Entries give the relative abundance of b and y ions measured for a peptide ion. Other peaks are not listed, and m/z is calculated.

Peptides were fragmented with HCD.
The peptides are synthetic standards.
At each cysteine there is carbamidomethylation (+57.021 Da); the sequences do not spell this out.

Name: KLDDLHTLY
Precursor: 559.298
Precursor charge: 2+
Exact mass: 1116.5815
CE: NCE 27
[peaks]
182.081 | 15 y1
242.186 | 5 b2
295.165 | 33 y2
357.213 | 5 b3
361.695 | 22 b6++
396.213 | 7 y3
412.219 | 100 b7++
468.761 | 73 b8++
472.240 | 16 b4
533.272 | 11 y4
585.324 | 8 b5
646.356 | 11 y5
722.383 | 33 b6
761.383 | 6 y6
823.431 | 32 b7
876.410 | 25 y7
936.515 | 9 b8
989.494 | 24 y8

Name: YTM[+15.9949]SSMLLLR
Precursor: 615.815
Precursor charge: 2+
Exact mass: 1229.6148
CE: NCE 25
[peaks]
175.119 | 16 y1
265.118 | 43 b2
288.203 | 20 y2
401.287 | 20 y3
412.154 | 14 b3
483.759 | 67 y8++
499.186 | 7 b4
514.371 | 23 y4
534.283 | 79 y9++
586.218 | 3 b5
645.412 | 31 y5
717.258 | 2 b6
732.444 | 42 y6
819.476 | 100 y7
830.342 | 3 b7
943.426 | 3 b8
966.511 | 94 y8
1056.510 | 2 b9
1067.559 | 16 y9

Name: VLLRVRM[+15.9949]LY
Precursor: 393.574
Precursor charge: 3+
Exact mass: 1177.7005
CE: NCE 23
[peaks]
182.081 | 3 y1
213.160 | 5 b2
241.676 | 1 b4++
295.165 | 1 y2
369.261 | 1 b6++
427.239 | 1 y6++
442.201 | 1 y3
442.779 | 2 b7++
483.781 | 84 y7++
499.321 | 8 b8++
540.323 | 100 y8++
598.302 | 1 y4
697.370 | 1 y5

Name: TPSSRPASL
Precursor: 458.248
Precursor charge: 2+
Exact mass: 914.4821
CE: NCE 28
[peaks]
132.102 | 6 y1
199.108 | 12 b2
219.134 | 5 y2
387.224 | 3 y4
407.725 | 100 y8++
630.357 | 11 y6
697.363 | 3 b7
717.389 | 65 y7
784.395 | 4 b8
814.442 | 13 y8

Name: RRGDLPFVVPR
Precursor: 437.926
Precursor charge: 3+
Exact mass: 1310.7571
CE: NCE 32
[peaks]
157.108 | 1 b2++
175.119 | 7 y1
185.619 | 1 b3++
186.124 | 1 y3++
243.133 | 100 b4++
272.172 | 9 y2
299.675 | 8 b5++
313.210 | 1 b2
348.201 | 5 b6++
357.719 | 5 y6++
371.240 | 8 y3
421.735 | 10 b7++
470.309 | 18 y4
471.269 | 11 b8++
471.774 | 6 y8++
485.258 | 2 b4
520.804 | 6 b9++
569.330 | 1 b10++
578.335 | 2 y10++
598.342 | 2 b5
617.377 | 16 y5
714.430 | 23 y6
827.514 | 19 y7
842.463 | 1 b7
941.532 | 1 b8
942.541 | 1 y8
999.562 | 1 y9

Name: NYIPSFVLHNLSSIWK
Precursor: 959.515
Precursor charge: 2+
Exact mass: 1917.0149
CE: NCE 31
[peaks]
147.113 | 11 y1
278.114 | 100 b2
333.192 | 22 y2
391.198 | 71 b3
672.377 | 6 y11++
764.420 | 74 y13++
820.962 | 7 y14++
847.467 | 14 y7
984.526 | 25 y8
1097.610 | 24 y9
1196.679 | 11 y10
1527.832 | 58 y13

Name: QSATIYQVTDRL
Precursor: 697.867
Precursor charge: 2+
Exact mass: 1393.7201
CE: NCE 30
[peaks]
132.102 | 2 y1
216.098 | 16 b2
287.135 | 11 b3
288.203 | 16 y2
388.183 | 7 b4
403.230 | 4 y3
447.738 | 2 y7++
501.267 | 3 b5
504.278 | 25 y4
504.280 | 25 y8++
603.346 | 24 y5
632.320 | 10 b11++
731.405 | 37 y6
894.468 | 100 y7
1007.552 | 27 y8
1108.600 | 24 y9
1179.637 | 21 y10
1266.669 | 8 y11

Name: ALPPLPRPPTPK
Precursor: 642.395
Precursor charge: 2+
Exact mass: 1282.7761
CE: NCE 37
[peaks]
147.113 | 13 y1
185.128 | 9 b2
244.166 | 24 y2
282.181 | 2 b3
379.234 | 1 b4
396.740 | 8 y7++
453.282 | 4 y8++
501.808 | 36 y9++
539.319 | 11 y5
550.335 | 88 y10++
695.420 | 2 y6
792.473 | 98 y7
905.557 | 22 y8
1002.609 | 100 y9
1099.662 | 20 y10

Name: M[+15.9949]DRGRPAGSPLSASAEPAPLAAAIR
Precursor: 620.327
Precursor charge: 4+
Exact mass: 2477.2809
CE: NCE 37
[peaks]
175.119 | 28 y1
356.229 | 40 y7++
359.240 | 5 y3
430.277 | 13 y4
472.722 | 16 b9++
501.314 | 53 y5
577.790 | 33 b11++
614.398 | 22 y6
621.306 | 40 b12++
622.304 | 7 b19+++
656.825 | 17 b13++
700.341 | 33 b14++
711.451 | 100 y7
735.860 | 28 b15++
782.488 | 12 y8
800.381 | 51 b16++
800.383 | 51 b7
879.541 | 79 y9

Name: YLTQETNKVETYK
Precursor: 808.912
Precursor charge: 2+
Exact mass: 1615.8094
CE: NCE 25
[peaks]
147.113 | 14 y1
277.155 | 20 b2
310.176 | 14 y2
378.202 | 9 b3
411.224 | 17 y3
506.261 | 3 b4
539.282 | 1 b9++
540.266 | 12 y4
556.285 | 1 y9++
603.804 | 2 b10++
620.314 | 14 y10++
635.304 | 6 b5
639.335 | 8 y5
654.328 | 4 b11++
670.838 | 100 y11++
727.380 | 18 y12++
735.859 | 1 b12++
736.351 | 3 b6
767.430 | 3 y6
850.394 | 2 b7
881.473 | 8 y7
978.489 | 3 b8
982.520 | 21 y8
1077.557 | 8 b9
1111.563 | 20 y9
1206.600 | 12 b10
1239.622 | 10 y10
1307.648 | 8 b11
1340.669 | 21 y11
1470.711 | 6 b12

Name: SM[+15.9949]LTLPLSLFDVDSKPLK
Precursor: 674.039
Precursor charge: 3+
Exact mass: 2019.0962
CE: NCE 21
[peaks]
147.113 | 1 y1
235.075 | 37 b2
286.692 | 1 y5++
348.159 | 14 b3
357.250 | 2 y3
393.740 | 1 y7++
449.206 | 5 b4
451.253 | 1 y8++
524.787 | 1 y9++
562.291 | 3 b5
581.329 | 1 y10++
624.845 | 1 y11++
659.343 | 2 b6
687.404 | 2 y6
729.914 | 42 y13++
786.456 | 19 y14++
786.472 | 19 y7
836.980 | 56 y15++
893.522 | 100 y16++
901.499 | 2 y8
1048.567 | 3 y9

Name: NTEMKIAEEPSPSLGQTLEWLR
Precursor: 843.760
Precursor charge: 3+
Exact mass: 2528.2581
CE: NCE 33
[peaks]
175.119 | 35 y1
216.098 | 25 b2
288.203 | 9 y2
345.140 | 17 b3
474.282 | 25 y3
603.325 | 14 y4
604.276 | 10 b5
650.356 | 35 y11++
716.409 | 14 y5
717.360 | 19 b6
788.397 | 17 b7
817.457 | 36 y6
917.440 | 12 b8
945.515 | 21 y7
1002.537 | 100 y8
1046.482 | 23 b9
1115.621 | 25 y9
1143.535 | 8 b10
1202.653 | 28 y10
1230.567 | 12 b11
1299.706 | 45 y11